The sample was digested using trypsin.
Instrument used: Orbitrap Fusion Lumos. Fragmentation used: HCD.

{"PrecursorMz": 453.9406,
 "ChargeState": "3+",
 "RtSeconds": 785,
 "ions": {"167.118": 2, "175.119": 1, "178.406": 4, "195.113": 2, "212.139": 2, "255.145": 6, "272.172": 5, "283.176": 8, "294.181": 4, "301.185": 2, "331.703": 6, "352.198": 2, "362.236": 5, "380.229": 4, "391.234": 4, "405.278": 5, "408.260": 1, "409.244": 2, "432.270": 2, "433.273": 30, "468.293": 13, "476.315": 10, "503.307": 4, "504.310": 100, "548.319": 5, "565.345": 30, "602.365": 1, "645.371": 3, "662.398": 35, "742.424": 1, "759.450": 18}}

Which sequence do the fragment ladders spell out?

The precursor, m/z 453.9406 with charge state 3+, has neutral mass 1358.800 Da.

For the y series, read from the C-terminus and start from water plus a proton (19.018):
y1 175.119: +156.101 = R
y2 272.172: +97.053 = P
y4 468.293: +196.121 = a gap (could be P + V, in either order)
y5 565.345: +97.052 = P
y6 662.398: +97.053 = P
y7 759.450: +97.052 = P
From the last y ion to the whole peptide (MH+): 600.36 = an unresolved gap

b series from the N-terminal end, starting value H+ (1.007):
b1 362.236: +361.229 = G with the terminal +304.21
b2 433.273: +71.037 = A
b3 504.310: +71.037 = A

Joining the ladders at b 504.310 and y 759.450: 97.05 = P

Partial sequence: (+304.21)-GAAPPPP[196.121 Da]PR.

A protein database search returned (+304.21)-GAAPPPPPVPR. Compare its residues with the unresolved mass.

196.121 Da is PV, whose residues add up to 196.121.
The peptide's calculated mass is 1358.800 Da.

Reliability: secure
Labelled peaks: 504.31: b3, 662.40: y6, 433.27: b2, 565.35: y5, 759.45: y7, 468.29: y4, 476.32: a3, 283.18: y5^2, 331.70: y6^2, 255.15: y2-NH3, 272.17: y2, 405.28: a2, 362.24: b1, 548.32: y5-NH3, 294.18: int PPV, 380.23: y7^2, 391.23: int PPPV, 645.37: y6-NH3, 167.12: int PP-CO, 195.11: int PP, 742.42: y7-NH3, 175.12: y1